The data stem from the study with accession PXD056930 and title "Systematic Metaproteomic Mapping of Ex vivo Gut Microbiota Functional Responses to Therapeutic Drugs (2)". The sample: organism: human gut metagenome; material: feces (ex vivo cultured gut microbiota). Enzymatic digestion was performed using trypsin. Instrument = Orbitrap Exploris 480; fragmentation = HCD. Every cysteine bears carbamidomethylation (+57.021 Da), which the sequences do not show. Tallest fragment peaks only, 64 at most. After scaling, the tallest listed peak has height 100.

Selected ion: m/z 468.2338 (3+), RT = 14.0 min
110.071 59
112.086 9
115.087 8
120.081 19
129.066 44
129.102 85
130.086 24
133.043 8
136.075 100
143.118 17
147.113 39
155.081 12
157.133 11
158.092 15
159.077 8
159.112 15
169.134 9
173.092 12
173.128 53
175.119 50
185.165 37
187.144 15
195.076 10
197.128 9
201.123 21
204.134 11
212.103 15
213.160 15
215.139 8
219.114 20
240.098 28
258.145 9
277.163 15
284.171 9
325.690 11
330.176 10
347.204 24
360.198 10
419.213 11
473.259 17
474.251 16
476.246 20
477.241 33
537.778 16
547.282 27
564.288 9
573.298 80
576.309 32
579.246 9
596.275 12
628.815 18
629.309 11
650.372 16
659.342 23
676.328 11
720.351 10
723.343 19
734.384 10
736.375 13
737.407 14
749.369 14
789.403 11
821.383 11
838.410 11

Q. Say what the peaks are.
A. y(1) +R (175.119) | y(3) +TA (347.204) | y(4) +E (476.246) | y(5) +A (547.282) | y(6) +E (676.328) | y(7) +L (789.403) | y(8)^2 +R (473.259) | y(9)^2 +E (537.778) | y(10)^2 +A (573.298) | y(1)-17 (158.092) | y(3)-17 (330.176) | y(10)-18^2 (564.288) | y(11)-17^2 (628.815) | b(2)-18 (240.098) | b(5)-18 (596.275) | b(7)-18 (838.410) | imm(R-17) (112.086)

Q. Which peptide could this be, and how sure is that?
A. EQAERLEAETAR [99%]

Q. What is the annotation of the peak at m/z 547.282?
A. Ion y(5) is the peak at m/z 547.282: the last 5 residues (AETAR), charge 1+.

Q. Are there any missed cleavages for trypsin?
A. 1 altogether: after R5.

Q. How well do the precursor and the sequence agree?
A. Error -3.7 ppm vs. calculated m/z 468.2355.

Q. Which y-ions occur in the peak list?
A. y1, y3, y4, y5, y6, y7, y8, y9 and y10.